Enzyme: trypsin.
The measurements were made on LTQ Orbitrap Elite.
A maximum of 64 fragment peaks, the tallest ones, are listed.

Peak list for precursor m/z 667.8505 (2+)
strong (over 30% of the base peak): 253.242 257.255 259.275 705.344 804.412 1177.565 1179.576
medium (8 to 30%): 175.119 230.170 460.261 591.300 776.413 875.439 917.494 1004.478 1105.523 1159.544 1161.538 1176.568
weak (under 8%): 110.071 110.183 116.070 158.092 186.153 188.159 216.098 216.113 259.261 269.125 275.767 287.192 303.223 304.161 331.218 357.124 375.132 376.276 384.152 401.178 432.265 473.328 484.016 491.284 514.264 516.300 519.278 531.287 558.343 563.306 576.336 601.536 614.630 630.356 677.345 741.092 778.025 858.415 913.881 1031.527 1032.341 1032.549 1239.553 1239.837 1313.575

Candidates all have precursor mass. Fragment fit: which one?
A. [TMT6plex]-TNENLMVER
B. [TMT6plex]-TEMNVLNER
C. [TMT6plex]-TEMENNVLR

[TMT6plex]-TEMNVLNER, candidate B.

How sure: near certain, 99%
Labelled peaks: {"175.12": "y1", "304.16": "y2", "531.29": "y4", "630.36": "y5", "875.44": "y7", "1004.48": "y8", "331.22": "b1", "460.26": "b2", "591.30": "b3", "705.34": "b4", "804.41": "b5", "917.49": "b6", "158.09": "y1-NH3", "401.18": "y3-NH3", "514.26": "y4-NH3", "858.42": "y7-NH3", "303.22": "a1", "432.27": "a2", "563.31": "a3", "677.35": "a4", "776.41": "a5", "357.12": "internal EMN-H2O", "375.13": "internal EMN", "230.17": "tag ion"}